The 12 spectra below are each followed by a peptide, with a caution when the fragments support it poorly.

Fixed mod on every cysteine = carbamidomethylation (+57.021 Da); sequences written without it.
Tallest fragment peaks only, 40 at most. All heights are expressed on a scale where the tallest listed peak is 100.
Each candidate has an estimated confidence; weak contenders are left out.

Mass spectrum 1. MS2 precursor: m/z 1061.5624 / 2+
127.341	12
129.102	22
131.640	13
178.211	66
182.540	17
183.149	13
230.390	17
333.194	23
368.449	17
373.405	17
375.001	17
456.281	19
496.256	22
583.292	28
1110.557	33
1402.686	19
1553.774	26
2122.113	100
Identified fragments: {"y(2)+": 333.194, "y(3)+": 496.256, "y(4)+": 583.292, "y(9)+": 1110.557, "y(13)+": 1553.774, "b(4)+": 456.281, "y(1)-H2O+": 129.102, "prec+": 2122.113}
Best hit: KIVDLTNDISQAQISYWK - 90%
Calculated monoisotopic mass: 2121.1106 Da
Intensity explained: 57%
Bond coverage: 6 of 17
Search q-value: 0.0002
Protein's organism: Trichoplusia ni

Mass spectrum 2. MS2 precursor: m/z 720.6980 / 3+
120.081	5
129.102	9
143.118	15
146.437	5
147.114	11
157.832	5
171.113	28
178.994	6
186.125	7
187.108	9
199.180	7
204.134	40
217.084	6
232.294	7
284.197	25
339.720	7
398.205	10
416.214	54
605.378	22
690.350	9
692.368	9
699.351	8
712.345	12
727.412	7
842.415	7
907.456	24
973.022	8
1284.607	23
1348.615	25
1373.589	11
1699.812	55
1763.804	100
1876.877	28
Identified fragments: {"y(1)+": 147.114, "y(2)+": 204.134, "y(4)+": 416.214, "y(17)+": 1763.804, "y(18)+": 1876.877, "b(2)+": 171.113, "b(3)+": 284.197, "y(1)-H2O+": 129.102, "y(2)-H2O+": 186.125, "y(2)-NH3+": 187.108, "y(4)-H2O+": 398.205, "y(17)-CH4SO+": 1699.812, "b(14)-H2O++": 699.351, "a(2)+": 143.118}
Best hit: VALLGGGRPWSM[+15.9949]SSSLEPDGK - 90%
Calculated monoisotopic mass: 2159.0681 Da
Intensity explained: 66%
Bond coverage: 6 of 20
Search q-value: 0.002
Protein's organism: Trichoplusia ni

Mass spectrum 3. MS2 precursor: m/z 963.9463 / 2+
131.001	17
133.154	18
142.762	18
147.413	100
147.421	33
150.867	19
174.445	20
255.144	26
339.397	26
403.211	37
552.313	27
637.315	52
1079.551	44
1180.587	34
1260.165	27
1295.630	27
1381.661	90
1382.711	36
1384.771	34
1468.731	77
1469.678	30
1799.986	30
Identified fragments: {"y(3)+": 403.211, "y(5)+": 637.315, "y(9)+": 1079.551, "y(10)+": 1180.587, "y(12)+": 1381.661, "y(13)+": 1468.731, "y(2)-NH3+": 255.144}
Best hit: ASGDQSSNTSELLSFMPR - 90%
Calculated monoisotopic mass: 1925.8789 Da
Intensity explained: 44%
Bond coverage: 6 of 17
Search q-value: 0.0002
Protein's organism: Trichoplusia ni

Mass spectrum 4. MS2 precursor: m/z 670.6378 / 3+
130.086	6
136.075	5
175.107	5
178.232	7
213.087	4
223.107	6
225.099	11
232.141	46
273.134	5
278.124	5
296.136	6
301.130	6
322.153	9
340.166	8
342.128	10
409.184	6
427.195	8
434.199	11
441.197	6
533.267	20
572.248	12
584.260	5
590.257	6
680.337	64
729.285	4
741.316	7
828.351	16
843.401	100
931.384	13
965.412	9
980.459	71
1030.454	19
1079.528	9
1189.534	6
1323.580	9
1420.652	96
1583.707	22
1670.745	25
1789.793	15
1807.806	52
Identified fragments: {"y(2)+": 232.141, "y(4)+": 434.199, "y(5)+": 533.267, "y(6)+": 680.337, "y(7)+": 843.401, "y(8)+": 980.459, "y(9)+": 1079.528, "y(12)+": 1420.652, "y(13)+": 1583.707, "y(14)+": 1670.745, "y(15)+": 1807.806, "b(3)+": 340.166, "b(4)+": 427.195, "b(5)+": 590.257, "b(8)+": 931.384, "b(9)+": 1030.454, "b(10)++": 584.260, "y(15)-H2O+": 1789.793, "b(3)-H2O+": 322.153, "b(4)-H2O+": 409.184, "b(5)-H2O+": 572.248, "a(2)+": 175.107, "int(PD)": 213.087, "int(HS)": 225.099, "int(HY-CO)": 273.134, "int(HY)": 301.130, "int(PDE)": 342.128, "int(PDEV)": 441.197, "immonium Y": 136.075}
Best hit: TTHSYPDEVHYFVSDGR - 99%
Calculated monoisotopic mass: 2008.8915 Da
Intensity explained: 89%
Bond coverage: 11 of 16
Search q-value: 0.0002
Protein's organism: Trichoplusia ni

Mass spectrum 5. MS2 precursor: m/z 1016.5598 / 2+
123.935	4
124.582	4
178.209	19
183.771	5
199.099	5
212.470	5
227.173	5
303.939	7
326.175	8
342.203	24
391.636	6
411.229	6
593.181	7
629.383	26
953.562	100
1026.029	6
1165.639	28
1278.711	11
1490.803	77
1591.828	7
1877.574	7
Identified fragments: {"y(5)+": 629.383, "y(8)+": 953.562, "y(10)+": 1165.639, "y(11)+": 1278.711, "y(13)+": 1490.803, "y(14)+": 1591.828, "b(2)+": 227.173, "b(3)+": 342.203}
Best hit: ILDVTPDLPDPNIPLFPR - 90%
Calculated monoisotopic mass: 2031.1041 Da
Intensity explained: 76%
Bond coverage: 8 of 17
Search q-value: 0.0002
Protein's organism: Spodoptera frugiperda

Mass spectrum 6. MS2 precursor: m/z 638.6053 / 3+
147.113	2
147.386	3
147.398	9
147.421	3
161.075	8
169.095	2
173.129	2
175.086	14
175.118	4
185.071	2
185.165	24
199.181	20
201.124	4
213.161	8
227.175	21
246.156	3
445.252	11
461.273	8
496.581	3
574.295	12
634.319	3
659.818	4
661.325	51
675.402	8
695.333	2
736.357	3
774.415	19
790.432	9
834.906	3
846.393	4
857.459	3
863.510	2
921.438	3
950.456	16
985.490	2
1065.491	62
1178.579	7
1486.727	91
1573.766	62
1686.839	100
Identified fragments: {"y(1)+": 175.118, "y(2)+": 246.156, "y(4)+": 445.252, "y(5)+": 574.295, "y(6)+": 661.325, "y(7)+": 774.415, "y(8)+": 921.438}
Best hit: GM[+15.9949]WEESEQM[+15.9949]LSEAQAR - 90%
Calculated monoisotopic mass: 1912.7931 Da
Intensity explained: 17%
Bond coverage: 7 of 15
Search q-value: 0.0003
Protein's organism: Trichoplusia ni

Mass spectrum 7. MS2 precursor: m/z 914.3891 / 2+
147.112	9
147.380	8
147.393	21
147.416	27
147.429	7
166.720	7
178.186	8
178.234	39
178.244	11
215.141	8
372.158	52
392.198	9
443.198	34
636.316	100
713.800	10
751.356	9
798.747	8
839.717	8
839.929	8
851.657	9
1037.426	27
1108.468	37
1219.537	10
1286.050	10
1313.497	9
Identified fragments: {"y(1)+": 147.112, "y(3)+": 392.198, "y(5)+": 636.316, "y(6)+": 751.356, "y(9)+": 1037.426, "y(10)+": 1108.468, "b(3)-H2O+": 372.158, "b(4)-H2O+": 443.198, "a(2)+": 215.141}
Best hit: ELM[+15.9949]AMQAGNDDPFNMK - 90%
Calculated monoisotopic mass: 1826.7637 Da
Intensity explained: 59%
Bond coverage: 6 of 15
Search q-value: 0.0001

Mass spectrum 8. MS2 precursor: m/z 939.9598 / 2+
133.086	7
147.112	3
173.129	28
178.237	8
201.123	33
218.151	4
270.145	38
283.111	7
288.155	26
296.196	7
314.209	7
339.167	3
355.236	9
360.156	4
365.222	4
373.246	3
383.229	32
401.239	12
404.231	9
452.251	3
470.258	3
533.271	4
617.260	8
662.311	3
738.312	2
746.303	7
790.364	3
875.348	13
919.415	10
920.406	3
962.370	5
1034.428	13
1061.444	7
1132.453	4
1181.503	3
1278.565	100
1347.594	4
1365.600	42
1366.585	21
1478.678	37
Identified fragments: {"y(1)+": 147.112, "y(2)+": 218.151, "y(3)+": 404.231, "y(4)+": 533.271, "y(5)+": 662.311, "y(6)+": 790.364, "y(7)+": 919.415, "y(8)+": 1034.428, "y(9)+": 1181.503, "y(10)+": 1278.565, "y(11)+": 1365.600, "y(12)+": 1478.678, "b(2)+": 201.123, "b(3)+": 288.155, "b(4)+": 401.239, "y(11)-H2O+": 1347.594, "b(3)-H2O+": 270.145, "b(4)-H2O+": 383.229, "a(2)+": 173.129, "a(4)+": 373.246, "int(LSI-H2O)": 296.196, "int(LSI)": 314.209, "int(PFD)": 360.156, "int(PFDEQ)": 617.260, "int(PFDEQE)": 746.303}
Best hit: SLSILSPFDEQEEWAK - 99%
Calculated monoisotopic mass: 1877.9047 Da
Intensity explained: 82%
Bond coverage: 14 of 15
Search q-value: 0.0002

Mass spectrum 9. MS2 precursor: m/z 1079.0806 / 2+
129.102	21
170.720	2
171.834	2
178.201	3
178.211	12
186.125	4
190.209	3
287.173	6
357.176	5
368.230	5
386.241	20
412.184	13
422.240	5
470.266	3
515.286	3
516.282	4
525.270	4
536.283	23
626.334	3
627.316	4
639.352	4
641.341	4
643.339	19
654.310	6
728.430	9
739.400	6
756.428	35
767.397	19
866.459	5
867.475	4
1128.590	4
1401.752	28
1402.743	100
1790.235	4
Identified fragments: {"y(3)+": 422.240, "y(4)+": 536.283, "y(12)+": 1401.752, "b(3)+": 287.173, "b(4)+": 386.241, "b(5)+": 515.286, "b(6)+": 643.339, "b(7)+": 756.428, "y(1)-H2O+": 129.102, "b(4)-H2O+": 368.230, "b(7)-NH3+": 739.400, "a(7)+": 728.430, "int(VEQ)": 357.176, "int(PANE)": 412.184, "int(VEQI)": 470.266, "int(PANEI)": 525.270, "int(PANEIE)": 654.310}
Best hit: TGKVEQIPANEIELVNFQK - 90%
Calculated monoisotopic mass: 2156.1477 Da
Intensity explained: 54%
Bond coverage: 7 of 18
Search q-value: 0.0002

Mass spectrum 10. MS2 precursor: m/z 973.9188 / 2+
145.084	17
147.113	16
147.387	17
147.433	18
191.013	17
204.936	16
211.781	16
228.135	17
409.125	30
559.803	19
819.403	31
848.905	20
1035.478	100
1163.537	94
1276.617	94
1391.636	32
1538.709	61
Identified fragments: {"y(7)+": 819.403, "y(9)+": 1035.478, "y(10)+": 1163.537, "y(11)+": 1276.617, "y(12)+": 1391.636, "y(13)+": 1538.709, "b(3)+": 409.125}
Best hit: M[+15.9949]NM[+15.9949]FDIQSEAEAMLER - 90%
Calculated monoisotopic mass: 1945.8220 Da
Intensity explained: 72%
Bond coverage: 6 of 15
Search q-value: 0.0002
Protein's organism: Trichoplusia ni

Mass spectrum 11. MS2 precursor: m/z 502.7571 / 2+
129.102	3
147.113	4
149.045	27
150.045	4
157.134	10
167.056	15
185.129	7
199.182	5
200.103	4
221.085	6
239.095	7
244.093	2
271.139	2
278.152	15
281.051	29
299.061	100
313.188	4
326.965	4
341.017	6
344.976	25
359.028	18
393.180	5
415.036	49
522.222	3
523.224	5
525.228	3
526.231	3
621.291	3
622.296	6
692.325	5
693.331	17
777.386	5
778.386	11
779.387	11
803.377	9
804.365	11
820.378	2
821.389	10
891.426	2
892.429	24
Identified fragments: {"y(1)+": 147.113, "y(2)+": 278.152, "y(3)+": 393.180, "y(4)+": 522.222, "y(5)+": 621.291, "y(6)+": 692.325, "y(7)+": 820.378, "y(8)+": 891.426, "b(2)+": 185.129, "b(3)+": 313.188, "y(1)-H2O+": 129.102, "a(2)+": 157.134}
Best hit: IAQAVEDMK - 90%
Calculated monoisotopic mass: 1003.5008 Da
Intensity explained: 13%
Bond coverage: 8 of 8
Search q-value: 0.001

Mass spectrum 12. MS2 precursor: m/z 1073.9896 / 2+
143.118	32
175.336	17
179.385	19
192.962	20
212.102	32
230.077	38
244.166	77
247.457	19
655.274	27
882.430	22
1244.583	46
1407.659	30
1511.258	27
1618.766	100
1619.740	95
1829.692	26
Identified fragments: {"y(2)+": 244.166, "y(10)+": 1244.583, "y(11)+": 1407.659, "y(13)+": 1618.766, "a(2)+": 143.118, "int(PN)": 212.102, "int(ND)": 230.077}
Best hit: GLNDEPNYSFEQYFQAPK - 60%

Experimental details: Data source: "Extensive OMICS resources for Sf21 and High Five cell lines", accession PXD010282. The study covers Spodoptera frugiperda and Trichoplusia ni. Enzyme used for proteolysis: trypsin. Charge deconvolution was applied to those fragments whose charge was readable.